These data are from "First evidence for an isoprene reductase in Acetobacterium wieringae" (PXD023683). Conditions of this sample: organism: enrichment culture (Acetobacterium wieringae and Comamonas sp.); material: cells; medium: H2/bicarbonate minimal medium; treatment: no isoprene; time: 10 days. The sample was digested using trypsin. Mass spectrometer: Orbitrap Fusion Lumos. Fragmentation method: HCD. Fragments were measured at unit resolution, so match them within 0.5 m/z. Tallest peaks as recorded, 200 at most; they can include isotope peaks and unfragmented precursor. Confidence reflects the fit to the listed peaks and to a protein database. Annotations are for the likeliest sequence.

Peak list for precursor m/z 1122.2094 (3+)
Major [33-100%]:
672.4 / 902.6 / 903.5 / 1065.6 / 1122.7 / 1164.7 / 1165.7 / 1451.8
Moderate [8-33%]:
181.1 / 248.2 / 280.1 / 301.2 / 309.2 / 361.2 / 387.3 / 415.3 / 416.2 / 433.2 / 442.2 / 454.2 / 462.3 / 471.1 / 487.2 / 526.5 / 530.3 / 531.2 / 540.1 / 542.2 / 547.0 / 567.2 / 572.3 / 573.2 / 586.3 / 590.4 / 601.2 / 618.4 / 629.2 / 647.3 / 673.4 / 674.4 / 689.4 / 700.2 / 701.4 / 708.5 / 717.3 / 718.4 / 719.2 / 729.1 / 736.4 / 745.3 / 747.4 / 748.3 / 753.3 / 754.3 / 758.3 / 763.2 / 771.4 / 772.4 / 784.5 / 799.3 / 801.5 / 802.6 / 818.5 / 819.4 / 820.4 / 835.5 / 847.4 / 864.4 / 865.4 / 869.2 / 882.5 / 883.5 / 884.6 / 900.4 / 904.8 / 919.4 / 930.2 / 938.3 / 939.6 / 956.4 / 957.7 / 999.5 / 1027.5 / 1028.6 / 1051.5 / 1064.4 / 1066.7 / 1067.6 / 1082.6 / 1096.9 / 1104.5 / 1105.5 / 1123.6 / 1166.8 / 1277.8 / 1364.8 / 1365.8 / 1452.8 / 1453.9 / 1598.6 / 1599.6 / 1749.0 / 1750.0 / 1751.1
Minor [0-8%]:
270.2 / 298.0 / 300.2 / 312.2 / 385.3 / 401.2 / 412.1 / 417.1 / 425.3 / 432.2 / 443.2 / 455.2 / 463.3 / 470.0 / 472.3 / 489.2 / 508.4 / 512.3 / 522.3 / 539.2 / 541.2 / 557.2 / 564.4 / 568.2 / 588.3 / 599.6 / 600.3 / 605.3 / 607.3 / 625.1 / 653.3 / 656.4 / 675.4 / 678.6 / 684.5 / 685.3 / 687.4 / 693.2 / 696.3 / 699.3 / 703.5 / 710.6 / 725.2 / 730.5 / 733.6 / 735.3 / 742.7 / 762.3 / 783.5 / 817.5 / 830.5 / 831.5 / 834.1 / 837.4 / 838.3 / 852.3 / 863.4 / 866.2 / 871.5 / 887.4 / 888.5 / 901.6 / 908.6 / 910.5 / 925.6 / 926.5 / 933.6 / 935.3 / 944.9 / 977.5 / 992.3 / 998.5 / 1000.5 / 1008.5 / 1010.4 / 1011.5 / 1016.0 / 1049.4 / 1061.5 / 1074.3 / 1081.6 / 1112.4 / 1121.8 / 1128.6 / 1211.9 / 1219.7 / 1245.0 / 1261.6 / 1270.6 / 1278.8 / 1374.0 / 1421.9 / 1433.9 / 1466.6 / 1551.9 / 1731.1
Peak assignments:
y2 +TK 248.2
y3 +L 361.2
y3 2+ 181.1
y4 +T 462.3
y6 +PI 672.4
y7 +E 801.5
y8 +T 902.6
y9 +Y 1065.6
y10 +V 1164.7
y11 +I 1277.8
y12 +S 1364.8
y13 +S 1451.8
y16 +PTV 1749.0
b5 487.2
b6 +M 618.4
b7 +V 717.3
b8 +F 864.4
b9 +Y 1027.5
b10 +T 1128.6
b18 2+ 957.7
y7-H2O 783.5
y7-NH3 784.5
y13-H2O 1433.9
b6-H2O 600.3
b6-NH3 601.2
b7-H2O 699.3
b8-NH3 847.4
b9-NH3 1010.4
a7 689.4
y4 isotope 463.3
y6 isotope 673.4
b7 isotope 718.4
b8 isotope 865.4
y9 isotope 1066.7
y10 isotope 1165.7
y11 isotope 1278.8
y12 isotope 1365.8
y13 isotope 1452.8
y16 isotope 1750.0
Peptide: ADANDMVFYTTDGSQPTVSSIVYTEPITLTK
Conf.: 0.99
PTMs: none
Chemical formula: C148H230N34O53S
Error: -0.1 ppm
Explained intensity: 37%
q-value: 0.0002
Observed mass: 3363.606 Da